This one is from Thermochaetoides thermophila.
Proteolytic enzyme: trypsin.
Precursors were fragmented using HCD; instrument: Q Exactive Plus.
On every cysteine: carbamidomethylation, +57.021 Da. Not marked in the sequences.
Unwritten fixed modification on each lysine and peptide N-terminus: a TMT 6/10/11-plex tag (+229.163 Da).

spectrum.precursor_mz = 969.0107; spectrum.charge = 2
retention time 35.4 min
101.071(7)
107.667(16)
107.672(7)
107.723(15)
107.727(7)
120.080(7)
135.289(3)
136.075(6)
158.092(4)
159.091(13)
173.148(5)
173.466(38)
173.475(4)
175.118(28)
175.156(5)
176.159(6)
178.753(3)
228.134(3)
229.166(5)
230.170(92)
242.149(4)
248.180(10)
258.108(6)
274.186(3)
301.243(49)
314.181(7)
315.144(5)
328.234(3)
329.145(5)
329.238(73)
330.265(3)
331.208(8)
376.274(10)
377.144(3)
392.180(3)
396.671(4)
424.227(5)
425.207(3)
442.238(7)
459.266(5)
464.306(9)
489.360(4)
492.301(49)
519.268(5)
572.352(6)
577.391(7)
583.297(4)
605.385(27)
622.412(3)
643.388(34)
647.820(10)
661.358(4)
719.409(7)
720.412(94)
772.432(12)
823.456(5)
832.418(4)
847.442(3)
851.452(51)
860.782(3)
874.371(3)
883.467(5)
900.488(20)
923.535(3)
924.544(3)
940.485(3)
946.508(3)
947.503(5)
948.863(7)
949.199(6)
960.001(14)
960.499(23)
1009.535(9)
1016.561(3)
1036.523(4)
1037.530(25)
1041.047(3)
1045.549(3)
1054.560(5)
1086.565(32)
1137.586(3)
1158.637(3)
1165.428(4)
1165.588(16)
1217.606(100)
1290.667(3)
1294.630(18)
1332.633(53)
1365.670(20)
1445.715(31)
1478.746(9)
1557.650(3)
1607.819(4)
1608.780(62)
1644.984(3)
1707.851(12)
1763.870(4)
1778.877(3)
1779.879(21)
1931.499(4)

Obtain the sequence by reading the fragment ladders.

Neutral mass 1936.007 Da (precursor m/z 969.0107, 2+).

Take water plus a proton (19.018) as the start and read the y series from the C-terminus:
y1 175.118: +156.100 = R
y2 274.186: +99.068 = V
y3 331.208: +57.022 = G
y4 459.266: +128.058 = Q
y5 572.352: +113.086 = L/I
y6 643.388: +71.036 = A
y7 772.432: +129.044 = E
y8 900.488: +128.056 = Q
y9 1086.565: +186.077 = W
y10 1217.606: +131.041 = M
y11 1332.633: +115.027 = D
y12 1445.715: +113.082 = L/I
y13 1608.780: +163.065 = Y
Intact peptide (MH+) less the final y ion: 328.23 = V with the terminal +229.16

Start at 1.007 (a proton) and follow the b series from the N-terminus:
b1 329.238: +328.231 = V with the terminal +229.16
b2 492.301: +163.063 = Y
b3 605.385: +113.084 = L/I
b4 720.412: +115.027 = D
b5 851.452: +131.040 = M
b6 1037.530: +186.078 = W
b7 1165.588: +128.058 = Q
b8 1294.630: +129.042 = E
b9 1365.670: +71.040 = A
b10 1478.746: +113.076 = L/I

Peptide match VYLDMWQEALQGVR; calc. mass 1936.008 Da. Telling L from I takes more than these masses.

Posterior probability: 0.99
Annotation: 101.071 immonium Q, 136.075 immonium Y, 158.092 y1-NH3, 159.091 immonium W, 175.118 y1, 230.170 intact tag, 242.149 int(LQ), 258.108 int(QE), 274.186 y2, 301.243 a1, 314.181 y3-NH3, 315.144 int(WQ), 329.145 int(QEA), 329.238 b1, 331.208 y3, 392.180 int(YLD), 442.238 y4-NH3, 459.266 y4, 464.306 a2, 492.301 b2, 572.352 y5, 577.391 a3, 605.385 b3, 643.388 y6, 720.412 b4, 772.432 y7, 823.456 a5, 851.452 b5, 883.467 y8-NH3, 900.488 y8, 960.001 prec-H2O^2, 960.499 prec-NH3^2, 1009.535 a6, 1037.530 b6, 1086.565 y9, 1137.586 a7, 1165.588 b7, 1217.606 y10, 1294.630 b8, 1332.633 y11, 1365.670 b9, 1445.715 y12, 1478.746 b10, 1608.780 y13